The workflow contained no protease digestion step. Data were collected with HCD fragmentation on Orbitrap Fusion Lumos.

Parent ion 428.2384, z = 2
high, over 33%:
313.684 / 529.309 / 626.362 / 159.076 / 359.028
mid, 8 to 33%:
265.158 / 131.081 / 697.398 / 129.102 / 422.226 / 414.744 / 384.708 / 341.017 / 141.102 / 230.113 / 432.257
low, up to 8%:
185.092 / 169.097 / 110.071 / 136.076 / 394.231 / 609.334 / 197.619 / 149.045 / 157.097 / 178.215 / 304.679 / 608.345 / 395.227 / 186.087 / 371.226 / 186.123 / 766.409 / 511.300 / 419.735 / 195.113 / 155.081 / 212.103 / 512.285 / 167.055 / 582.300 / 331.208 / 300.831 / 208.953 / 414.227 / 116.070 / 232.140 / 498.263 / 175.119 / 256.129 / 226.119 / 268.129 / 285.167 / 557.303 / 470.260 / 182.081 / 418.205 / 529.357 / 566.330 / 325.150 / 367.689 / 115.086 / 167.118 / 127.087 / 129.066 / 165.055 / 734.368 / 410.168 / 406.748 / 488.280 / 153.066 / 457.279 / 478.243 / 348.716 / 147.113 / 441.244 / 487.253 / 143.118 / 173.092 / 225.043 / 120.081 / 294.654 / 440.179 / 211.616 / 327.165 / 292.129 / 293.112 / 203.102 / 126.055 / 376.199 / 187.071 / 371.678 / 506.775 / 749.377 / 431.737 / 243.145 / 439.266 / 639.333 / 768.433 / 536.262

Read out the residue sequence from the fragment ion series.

The precursor appears at m/z 428.2384 with charge 2+; its neutral mass is 854.462 Da.

y ions: C-terminus first, starting mass water plus a proton (19.018):
y1 175.119: +156.101 = R
y2 232.140: +57.021 = G
y3 331.208: +99.068 = V
y4 432.257: +101.049 = T
y5 529.309: +97.052 = P
y6 626.362: +97.053 = P
y7 697.398: +71.036 = A
y8 768.433: +71.035 = A
The gap from the last y ion to the whole peptide (MH+) is 87.04, which corresponds to S

b ladder, read from the N-terminal end, beginning with a proton (1.007):
b2 159.076: +158.069 = tentatively A + S, or G + T, order unknown
b3 230.113: +71.037 = A
b4 327.165: +97.052 = P

SAAPPTVGR matches; calculated mass 854.461 Da.

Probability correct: 99%
Identified fragments:
ion	m/z
internal-VG-CO	129.10
a2	131.08
internal-AP-CO	141.10
internal-VG	157.10
b2	159.08
internal-PP-CO	167.12
internal-AP	169.10
y1	175.12
internal-PP	195.11
b3-H2O	212.10
b3	230.11
y2	232.14
y5++	265.16
y6-H2O++	304.68
y6++	313.68
b4	327.17
y3	331.21
internal-PPTV	395.23
y4	432.26
y5-H2O	511.30
y5-NH3	512.29
y5	529.31
y6-H2O	608.35
y6-NH3	609.33
y6	626.36
y7	697.40
y8	768.43